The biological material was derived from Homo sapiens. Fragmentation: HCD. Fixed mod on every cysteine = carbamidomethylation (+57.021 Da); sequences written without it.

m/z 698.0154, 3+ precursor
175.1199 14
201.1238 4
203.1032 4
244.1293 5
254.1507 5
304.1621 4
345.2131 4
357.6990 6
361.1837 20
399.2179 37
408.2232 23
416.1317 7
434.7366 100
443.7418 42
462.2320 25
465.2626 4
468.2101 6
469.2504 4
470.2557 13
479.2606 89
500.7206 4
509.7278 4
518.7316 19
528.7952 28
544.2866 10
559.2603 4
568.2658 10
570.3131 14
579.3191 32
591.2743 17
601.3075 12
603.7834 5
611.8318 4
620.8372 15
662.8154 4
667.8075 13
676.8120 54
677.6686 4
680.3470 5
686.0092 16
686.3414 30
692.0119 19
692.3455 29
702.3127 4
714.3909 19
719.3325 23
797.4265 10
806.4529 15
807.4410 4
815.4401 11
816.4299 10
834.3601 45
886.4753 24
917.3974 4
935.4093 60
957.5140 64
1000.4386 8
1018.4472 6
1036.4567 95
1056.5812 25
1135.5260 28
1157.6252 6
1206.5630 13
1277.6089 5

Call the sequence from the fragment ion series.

Since the precursor at m/z 698.0154 has charge 3+, its neutral mass is 2091.024 Da.

Beginning at water plus a proton (19.018), read the y ions from the C-terminus:
y1 175.1199: +156.1021 = R
y2 304.1621: +129.0422 = E
y3 361.1837: +57.0216 = G
y4 462.2320: +101.0483 = T
y5 591.2743: +129.0423 = E
y6 719.3325: +128.0582 = Q
y7 834.3601: +115.0276 = D
y8 935.4093: +101.0492 = T
y9 1036.4567: +101.0474 = T
y10 1135.5260: +99.0693 = V
y11 1206.5630: +71.0370 = A
y12 1277.6089: +71.0459 = A
What remains between the final y ion and the whole peptide (MH+)? 814.42 = a gap of unknown composition

b series | from N-terminus | start H+ (1.007):
b? 544.2866: +543.2793 = a gap of unknown composition
b? 601.3075: +57.0209 = G
b? 714.3909: +113.0834 = L/I
b? 815.4401: +101.0492 = T
b? 886.4753: +71.0352 = A
b? 957.5140: +71.0387 = A
b? 1056.5812: +99.0672 = V
b? 1157.6252: +101.0440 = T

So far the sequence reads [543.2793]GLTAAVTTDQETGER, with masses in place of the unread parts. L = Leu or Ile.

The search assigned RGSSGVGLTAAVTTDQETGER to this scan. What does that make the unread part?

- RGSSGV: calculated 543.277, observed 543.2793
The peptide's calculated mass is 2091.019 Da.

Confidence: high, 99%
Interpreted peaks: 175.12: y1 | 201.12: int VT | 203.10: int TT | 244.13: int SGV | 304.16: y2 | 357.70: b8 2+ | 361.18: y3 | 399.22: b9-H2O 2+ | 408.22: b9 2+ | 434.74: b10-H2O 2+ | 443.74: b10 2+ | 462.23: y4 | 468.21: y8 2+ | 470.26: b11-H2O 2+ | 479.26: b11 2+ | 509.73: y9-H2O 2+ | 518.73: y9 2+ | 528.80: b12 2+ | 544.29: b6 | 559.26: y10-H2O 2+ | 568.27: y10 2+ | 570.31: b13-H2O 2+ | 579.32: b13 2+ | 591.27: y5 | 601.31: b7 | 603.78: y11 2+ | 620.84: b14-H2O 2+ | 692.01: precursor-H2O 3+ | 692.35: precursor-NH3 3+ | 702.31: y6-NH3 | 714.39: b8 | 719.33: y6 | 797.43: b9-H2O | 815.44: b9 | 834.36: y7 | 886.48: b10 | 917.40: y8-H2O | 935.41: y8 | 957.51: b11 | 1018.45: y9-H2O | 1036.46: y9 | 1056.58: b12 | 1135.53: y10 | 1157.63: b13 | 1206.56: y11 | 1277.61: y12